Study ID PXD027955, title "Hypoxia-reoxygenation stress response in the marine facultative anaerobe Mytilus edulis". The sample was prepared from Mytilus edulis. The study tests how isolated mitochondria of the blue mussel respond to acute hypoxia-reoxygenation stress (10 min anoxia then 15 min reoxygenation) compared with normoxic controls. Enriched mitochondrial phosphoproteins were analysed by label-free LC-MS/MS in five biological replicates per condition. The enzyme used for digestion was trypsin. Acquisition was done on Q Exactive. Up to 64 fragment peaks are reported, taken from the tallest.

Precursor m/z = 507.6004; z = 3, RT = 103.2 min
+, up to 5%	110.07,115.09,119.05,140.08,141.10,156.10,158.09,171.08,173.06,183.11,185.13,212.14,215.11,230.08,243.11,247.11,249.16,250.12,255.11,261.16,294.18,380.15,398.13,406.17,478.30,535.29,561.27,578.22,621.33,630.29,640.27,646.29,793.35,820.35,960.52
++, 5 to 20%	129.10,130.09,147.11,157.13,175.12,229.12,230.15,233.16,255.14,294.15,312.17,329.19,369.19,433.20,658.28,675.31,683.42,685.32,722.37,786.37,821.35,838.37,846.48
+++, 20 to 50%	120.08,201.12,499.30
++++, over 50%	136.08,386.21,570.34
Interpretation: FLGDGANYIALGGPR, probability 99%
Matched intensity: 70% | Backbone bonds with an ion: 10 of 14 | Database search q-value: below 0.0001
What each peak is: immonium F = 120.08; immonium Y = 136.08; internal-IA-CO = 157.13; y1-NH3 = 158.09; internal-GD = 173.06; y1 = 175.12; internal-IA = 185.13; internal-GDG = 230.08; a2 = 233.16; internal-GAN = 243.11; y2-NH3 = 255.14; b2 = 261.16; y3-NH3 = 312.17; y3 = 329.19; y4-NH3 = 369.19; y4 = 386.21; internal-GANY = 406.17; b4 = 433.20; y5 = 499.30; b6 = 561.27; y6 = 570.34; b7-NH3 = 658.28; b7 = 675.31; y7 = 683.42; b8-H2O = 820.35; b8-NH3 = 821.35; b8 = 838.37; y8 = 846.48; y9 = 960.52